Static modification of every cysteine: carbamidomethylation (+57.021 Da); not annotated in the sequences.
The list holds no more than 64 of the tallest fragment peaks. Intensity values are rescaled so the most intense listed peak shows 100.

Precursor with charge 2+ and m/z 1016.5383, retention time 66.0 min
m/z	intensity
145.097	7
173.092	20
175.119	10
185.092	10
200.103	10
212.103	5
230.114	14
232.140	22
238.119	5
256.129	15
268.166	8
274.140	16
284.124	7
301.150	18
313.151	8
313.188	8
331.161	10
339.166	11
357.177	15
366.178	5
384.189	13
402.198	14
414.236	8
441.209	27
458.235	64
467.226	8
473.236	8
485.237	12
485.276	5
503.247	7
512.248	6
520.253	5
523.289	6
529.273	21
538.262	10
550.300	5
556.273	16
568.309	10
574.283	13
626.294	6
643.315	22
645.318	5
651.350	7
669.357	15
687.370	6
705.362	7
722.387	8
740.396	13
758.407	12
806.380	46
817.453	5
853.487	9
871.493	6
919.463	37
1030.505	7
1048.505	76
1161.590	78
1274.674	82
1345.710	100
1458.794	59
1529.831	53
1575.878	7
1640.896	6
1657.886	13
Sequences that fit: {"TATTQALALIELYNAPEGR": "99%"}
Elemental formula: C89H146N24O30
Cleavages seen: 16 of 18
Residues the ladder does not order: T1-A2, P16-E17
Ion assignments:
175.119  y1
232.140  y2
458.235  y4
529.273  y5
643.315  y6
806.380  y7
919.463  y8
1048.505  y9
1161.590  y10
1274.674  y11
1345.710  y12
1458.794  y13
1529.831  y14
1657.886  y15
173.092  b2
274.140  b3
503.247  b5
574.283  b6
687.370  b7
758.407  b8
871.493  b9
441.209  y4-NH3
512.248  y5-NH3
626.294  y6-NH3
256.129  b3-H2O
357.177  b4-H2O
485.237  b5-H2O
556.273  b6-H2O
669.357  b7-H2O
740.396  b8-H2O
145.097  a2
200.103  int(QA)
212.103  int(TQ-H2O)
230.114  int(TQ)
284.124  int(PEG)
301.150  int(TQA)
313.151  int(TTQ-H2O)
313.188  int(QAL)
331.161  int(TTQ)
402.198  int(ATTQ)
414.236  int(TQAL)

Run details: Sample from Homo sapiens. Sample details: clinical group: histologically normal; time: adult; material: monocytes; extract: basic reversed-phase peptide fractionation; method: basic reversed-phase fractionation, LTQ Orbitrap Elite; fraction: 19. Precursor fragmentation: HCD.